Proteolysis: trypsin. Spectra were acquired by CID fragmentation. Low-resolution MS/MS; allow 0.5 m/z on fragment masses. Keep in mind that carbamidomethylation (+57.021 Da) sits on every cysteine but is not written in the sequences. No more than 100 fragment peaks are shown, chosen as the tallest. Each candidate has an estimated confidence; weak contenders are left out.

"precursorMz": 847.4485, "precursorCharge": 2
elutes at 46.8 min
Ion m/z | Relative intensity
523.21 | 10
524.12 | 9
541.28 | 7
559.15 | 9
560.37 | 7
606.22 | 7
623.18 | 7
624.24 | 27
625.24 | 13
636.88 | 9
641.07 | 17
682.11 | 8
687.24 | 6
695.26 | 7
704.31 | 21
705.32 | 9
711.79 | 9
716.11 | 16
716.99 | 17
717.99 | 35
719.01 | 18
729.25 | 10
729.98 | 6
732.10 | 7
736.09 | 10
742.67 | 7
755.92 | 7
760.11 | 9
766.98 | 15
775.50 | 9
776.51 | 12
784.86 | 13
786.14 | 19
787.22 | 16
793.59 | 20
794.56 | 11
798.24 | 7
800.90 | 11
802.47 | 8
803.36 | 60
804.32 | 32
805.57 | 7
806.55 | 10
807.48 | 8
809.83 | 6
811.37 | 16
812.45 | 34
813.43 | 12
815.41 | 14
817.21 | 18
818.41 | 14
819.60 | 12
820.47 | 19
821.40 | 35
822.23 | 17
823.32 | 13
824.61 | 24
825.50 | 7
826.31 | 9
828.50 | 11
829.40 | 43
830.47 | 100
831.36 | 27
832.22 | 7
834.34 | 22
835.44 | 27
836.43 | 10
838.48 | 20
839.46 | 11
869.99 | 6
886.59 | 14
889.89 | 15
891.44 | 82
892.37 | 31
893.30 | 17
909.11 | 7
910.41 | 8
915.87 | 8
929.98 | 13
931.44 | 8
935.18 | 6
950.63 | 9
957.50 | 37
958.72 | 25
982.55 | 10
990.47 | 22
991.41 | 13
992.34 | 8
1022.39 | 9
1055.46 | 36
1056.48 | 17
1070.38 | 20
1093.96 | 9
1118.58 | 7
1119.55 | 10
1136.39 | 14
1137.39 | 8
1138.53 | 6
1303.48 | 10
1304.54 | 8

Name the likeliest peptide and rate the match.
VYQGQQVGPITFQTK - 0.99

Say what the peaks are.
891.44 -> y8 | 803.36 -> b7 | 957.50 -> b9 | 804.32 -> b7+i | 892.37 -> y8+i | 624.24 -> y5 | 834.34 -> y7 | 990.47 -> y9 | 704.31 -> b6 | 838.48 -> precursor-18^2 | 991.41 -> y9+i | 625.24 -> y5+i | 523.21 -> y4 | 705.32 -> b6+i | 559.15 -> b5-17 | 606.22 -> y5-18 | 1118.58 -> y10 | 687.24 -> b6-17